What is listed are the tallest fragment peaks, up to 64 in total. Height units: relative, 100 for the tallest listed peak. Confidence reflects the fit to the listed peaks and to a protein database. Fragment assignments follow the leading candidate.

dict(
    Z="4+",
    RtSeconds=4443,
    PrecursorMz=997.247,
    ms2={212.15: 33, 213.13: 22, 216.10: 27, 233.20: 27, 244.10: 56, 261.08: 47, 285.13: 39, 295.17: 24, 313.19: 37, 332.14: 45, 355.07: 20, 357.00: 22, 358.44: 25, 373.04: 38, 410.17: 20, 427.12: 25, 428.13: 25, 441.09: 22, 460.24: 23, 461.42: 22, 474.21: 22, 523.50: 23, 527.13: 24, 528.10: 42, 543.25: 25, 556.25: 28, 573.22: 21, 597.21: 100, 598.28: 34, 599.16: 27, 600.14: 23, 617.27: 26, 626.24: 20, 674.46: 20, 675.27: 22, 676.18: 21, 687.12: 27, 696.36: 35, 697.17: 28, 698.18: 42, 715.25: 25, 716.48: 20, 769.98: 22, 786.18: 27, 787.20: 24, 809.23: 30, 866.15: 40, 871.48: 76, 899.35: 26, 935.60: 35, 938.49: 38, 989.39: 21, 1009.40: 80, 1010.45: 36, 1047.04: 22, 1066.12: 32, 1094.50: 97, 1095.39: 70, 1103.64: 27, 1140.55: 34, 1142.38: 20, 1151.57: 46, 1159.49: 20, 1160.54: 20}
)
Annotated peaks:
  261.08 y3 +GGK
  332.14 y4 +A
  460.24 y5 +Q
  597.21 y6 +H
  696.36 y7 +V
  938.49 y9 +EI
  1009.40 y10 +A
  1140.55 y11 +M
  935.60 y17 2+
  1094.50 y20 2+ +GLF
  285.13 b3 +AVN
  543.25 b5 +EE
  715.25 b7 +TA
  786.18 b8 +A
  899.35 b9 +L
  1159.49 b11 +M[Oxidation]L
  244.10 y3-NH3
  626.24 b6-H2O
  598.28 y6 isotope
  1010.45 y10 isotope
Leading candidate: AVNEETAALM[Oxidation]LTNPNTLGLFEEQITEMAEIVHQAGGK (confident, 98%)
Elemental formula: C171H277N45O60S2; Calculated mass: 3984.9449 Da; Intensity explained: 40%; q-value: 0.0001; Protein match: Probable glycine dehydrogenase (decarboxylating) subunit 2 (gcvPB, P54377); Species: Bacillus subtilis; Neutral mass: 3984.959 Da; Residues the ladder does not order: A1-N3, T6-A7, M10-L11, T12-L17, G18-F20, E21-E26, E29-I30, G35-K37

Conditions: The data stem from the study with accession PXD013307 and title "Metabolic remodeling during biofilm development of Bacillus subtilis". Origin (species): Bacillus subtilis subsp. subtilis NCIB 3610 = ATCC 6051 = DSM 10. Recorded for this sample: strain: NCIB 3610; material: pellicle biofilm cells; time: 28 h. Cleavage enzyme: trypsin. Note that fragmentation was by HCD. The fragment scans are low resolution (about ±0.5 m/z).